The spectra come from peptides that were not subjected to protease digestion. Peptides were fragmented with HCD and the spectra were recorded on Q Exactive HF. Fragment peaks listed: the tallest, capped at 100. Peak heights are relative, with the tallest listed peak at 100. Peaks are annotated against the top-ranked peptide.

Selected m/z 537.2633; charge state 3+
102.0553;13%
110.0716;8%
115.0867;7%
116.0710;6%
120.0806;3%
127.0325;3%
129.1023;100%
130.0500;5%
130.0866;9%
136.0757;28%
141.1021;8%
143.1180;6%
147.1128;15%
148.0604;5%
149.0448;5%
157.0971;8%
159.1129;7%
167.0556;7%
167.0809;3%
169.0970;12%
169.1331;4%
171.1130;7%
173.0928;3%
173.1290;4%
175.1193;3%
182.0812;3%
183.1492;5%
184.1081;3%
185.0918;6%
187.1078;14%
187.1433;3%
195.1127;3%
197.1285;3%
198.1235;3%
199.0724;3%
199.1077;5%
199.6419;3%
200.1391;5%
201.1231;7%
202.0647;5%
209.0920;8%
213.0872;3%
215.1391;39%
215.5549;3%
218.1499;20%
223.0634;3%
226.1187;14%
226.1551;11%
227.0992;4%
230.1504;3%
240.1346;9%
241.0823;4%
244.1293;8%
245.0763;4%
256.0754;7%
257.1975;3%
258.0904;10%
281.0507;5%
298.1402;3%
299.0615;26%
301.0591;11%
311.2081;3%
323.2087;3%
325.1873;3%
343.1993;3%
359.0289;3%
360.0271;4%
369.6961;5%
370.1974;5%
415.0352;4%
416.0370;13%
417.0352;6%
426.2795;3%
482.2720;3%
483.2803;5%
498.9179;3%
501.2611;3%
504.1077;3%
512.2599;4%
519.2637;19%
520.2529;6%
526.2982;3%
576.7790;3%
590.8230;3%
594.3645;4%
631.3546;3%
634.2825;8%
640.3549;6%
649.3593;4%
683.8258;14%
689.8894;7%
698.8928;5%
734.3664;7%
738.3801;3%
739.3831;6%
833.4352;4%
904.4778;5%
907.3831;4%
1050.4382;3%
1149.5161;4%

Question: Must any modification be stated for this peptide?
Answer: None.

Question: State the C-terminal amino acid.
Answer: Lysine (K).

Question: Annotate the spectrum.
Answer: y1 at 147.1128, y2 at 218.1499, y8(2+) at 512.2599, y9(2+) at 576.7790, y11(2+) at 683.8258, y12(3+) at 498.9179, b2 at 244.1293, b3 at 343.1993, y1-H2O at 129.1023, y1-NH3 at 130.0866, y2-H2O at 200.1391, y2-NH3 at 201.1231, b2-H2O at 226.1187, b2-NH3 at 227.0992, b3-H2O at 325.1873, imm. E at 102.0553, imm. Y at 136.0757

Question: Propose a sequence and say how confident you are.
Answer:
1. DKVDEERYDLEAK, 0.99